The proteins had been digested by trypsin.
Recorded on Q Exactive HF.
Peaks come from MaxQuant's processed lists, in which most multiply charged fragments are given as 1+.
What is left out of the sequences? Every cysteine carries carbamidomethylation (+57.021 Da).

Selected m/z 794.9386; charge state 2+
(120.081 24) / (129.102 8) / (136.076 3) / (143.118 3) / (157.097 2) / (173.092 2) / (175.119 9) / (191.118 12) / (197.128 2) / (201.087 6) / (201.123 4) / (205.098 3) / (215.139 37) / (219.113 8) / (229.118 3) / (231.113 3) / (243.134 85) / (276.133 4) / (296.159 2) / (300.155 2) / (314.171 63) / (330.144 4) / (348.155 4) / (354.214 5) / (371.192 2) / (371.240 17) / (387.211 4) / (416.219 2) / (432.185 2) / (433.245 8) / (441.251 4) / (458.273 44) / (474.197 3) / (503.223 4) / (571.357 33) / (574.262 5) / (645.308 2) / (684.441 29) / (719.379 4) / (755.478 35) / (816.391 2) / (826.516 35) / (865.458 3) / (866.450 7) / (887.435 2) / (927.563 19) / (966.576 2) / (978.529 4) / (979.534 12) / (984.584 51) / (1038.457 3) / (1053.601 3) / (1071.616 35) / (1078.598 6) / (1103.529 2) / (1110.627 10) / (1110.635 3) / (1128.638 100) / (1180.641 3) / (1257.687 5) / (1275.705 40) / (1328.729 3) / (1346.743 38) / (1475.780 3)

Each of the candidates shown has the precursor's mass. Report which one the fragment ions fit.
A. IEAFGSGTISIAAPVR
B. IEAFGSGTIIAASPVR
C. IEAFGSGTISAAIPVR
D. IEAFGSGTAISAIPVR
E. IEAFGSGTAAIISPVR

Best fit: E

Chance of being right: 99%
Interpreted peaks: 120.08 Imm-F, 173.09 internal TA, 175.12 y1, 191.12 internal AF-CO, 197.13 internal PV, 201.09 internal EA, 201.12 internal IS, 205.10 internal FG, 215.14 a2, 219.11 internal AF, 243.13 b2, 276.13 internal AFG, 296.16 b3-H2O, 314.17 b3, 330.14 internal EAF-H2O, 348.16 internal EAF, 354.21 y3-NH3, 371.24 y3, 441.25 y4-NH3, 458.27 y4, 571.36 y5, 684.44 y6, 755.48 y7, 816.39 b9-H2O, 826.52 y8, 927.56 y9, 966.58 y10-H2O, 984.58 y10, 1053.60 y11-H2O, 1071.62 y11, 1110.63 y12-H2O, 1128.64 y12, 1257.69 y13-H2O, 1275.71 y13, 1328.73 y14-H2O, 1346.74 y14, 1475.78 y15